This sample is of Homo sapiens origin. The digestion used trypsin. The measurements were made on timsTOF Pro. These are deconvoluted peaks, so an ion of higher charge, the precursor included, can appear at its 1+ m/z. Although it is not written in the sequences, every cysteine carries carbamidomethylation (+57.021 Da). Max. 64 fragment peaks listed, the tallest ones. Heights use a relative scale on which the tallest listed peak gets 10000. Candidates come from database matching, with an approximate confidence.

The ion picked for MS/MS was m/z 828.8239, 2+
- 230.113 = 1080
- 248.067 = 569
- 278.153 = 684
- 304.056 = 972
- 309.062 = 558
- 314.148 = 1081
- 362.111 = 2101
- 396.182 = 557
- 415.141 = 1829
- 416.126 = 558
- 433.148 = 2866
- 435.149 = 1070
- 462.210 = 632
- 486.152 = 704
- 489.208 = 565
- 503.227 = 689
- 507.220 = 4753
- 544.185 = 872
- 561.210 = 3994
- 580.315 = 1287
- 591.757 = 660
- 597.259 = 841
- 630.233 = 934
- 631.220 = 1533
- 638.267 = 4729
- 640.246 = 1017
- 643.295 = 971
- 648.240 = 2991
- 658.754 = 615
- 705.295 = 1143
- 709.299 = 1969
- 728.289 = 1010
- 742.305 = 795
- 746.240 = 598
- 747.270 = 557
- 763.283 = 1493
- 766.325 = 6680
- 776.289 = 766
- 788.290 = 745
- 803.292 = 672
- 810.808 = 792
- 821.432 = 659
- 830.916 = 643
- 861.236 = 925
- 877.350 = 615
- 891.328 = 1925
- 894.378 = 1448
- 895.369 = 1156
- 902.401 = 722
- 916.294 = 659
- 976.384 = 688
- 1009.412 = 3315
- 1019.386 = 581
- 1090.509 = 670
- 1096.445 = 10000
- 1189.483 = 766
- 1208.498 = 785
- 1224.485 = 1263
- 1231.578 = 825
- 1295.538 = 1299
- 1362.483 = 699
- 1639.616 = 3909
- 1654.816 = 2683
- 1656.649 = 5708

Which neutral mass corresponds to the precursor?
1655.633 Da, obtained as 2 × (m/z − 1.00728).

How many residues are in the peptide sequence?
A total of 15 residues.

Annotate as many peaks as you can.
248.067 = b2, 278.153 = y2, 314.148 = int NAQ, 362.111 = b3, 415.141 = b4-H2O, 416.126 = b4-NH3, 433.148 = b4, 489.208 = y4-H2O, 507.220 = y4, 544.185 = b5-NH3, 561.210 = b5, 630.233 = b6-H2O, 631.220 = b6-NH3, 638.267 = y5, 648.240 = b6, 705.295 = y13++, 709.299 = y6, 746.240 = b7-NH3, 766.325 = y7, 776.289 = y14-H2O++, 877.350 = y8-NH3, 891.328 = b8, 894.378 = y8, 1009.412 = y9, 1019.386 = b10, 1096.445 = y10, 1224.485 = y11, 1295.538 = y12, 1362.483 = b13-NH3, 1656.649 = precursor

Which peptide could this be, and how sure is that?
#1 SCNAQSDQGAMNDMK, probability 0.99